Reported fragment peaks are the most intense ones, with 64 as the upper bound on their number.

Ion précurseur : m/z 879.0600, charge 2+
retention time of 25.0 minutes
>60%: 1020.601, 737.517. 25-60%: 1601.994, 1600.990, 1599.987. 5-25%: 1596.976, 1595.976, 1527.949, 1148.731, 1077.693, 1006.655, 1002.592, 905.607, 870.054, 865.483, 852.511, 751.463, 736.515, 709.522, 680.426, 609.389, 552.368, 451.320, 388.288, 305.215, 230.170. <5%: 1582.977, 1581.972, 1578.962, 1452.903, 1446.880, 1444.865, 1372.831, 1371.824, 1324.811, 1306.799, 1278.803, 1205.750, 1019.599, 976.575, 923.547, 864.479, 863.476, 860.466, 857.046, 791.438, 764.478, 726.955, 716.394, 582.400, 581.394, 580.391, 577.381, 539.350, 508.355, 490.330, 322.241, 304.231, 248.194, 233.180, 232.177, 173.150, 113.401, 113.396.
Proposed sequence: (+304.21)-K(+304.21)PATAAGTK(+304.21)
P(correct): 99%
Modifications: a TMTpro tag on the N-terminus, a TMTpro tag on K1 and a TMTpro tag on K9 | Elemental formula: C60[13C]21H140N14[15N]6O21 | Precursor error: +1.5 ppm | Bond coverage: 8 of 8 | Source protein: Histone H1.3 (H1-3, P16402) | Protein positions: 161-169 | Species: Homo sapiens | Precursor neutral mass: 1756.105 Da | Order not fixed by the main ion series: none
Peak identities:
305.215  intact tag
451.320  y(1)
539.350  b(5)^2+
552.368  y(2)
609.389  y(3)
680.426  y(4)
709.522  a(1)
737.517  b(1)
751.463  y(5)
852.511  y(6)
870.054  precursor-18^2+
905.607  b(3)
923.547  y(7)
1002.592  y(8)-18
1006.655  b(4)
1020.601  y(8)
1077.693  b(5)
1148.731  b(6)
1205.750  b(7)
1278.803  a(8)
1306.799  b(8)

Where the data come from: The sample: organism: Homo sapiens; influenza A virus; strain: A549; material: cells; fraction: F13. The protease used was trypsin. Ions fragmented via HCD.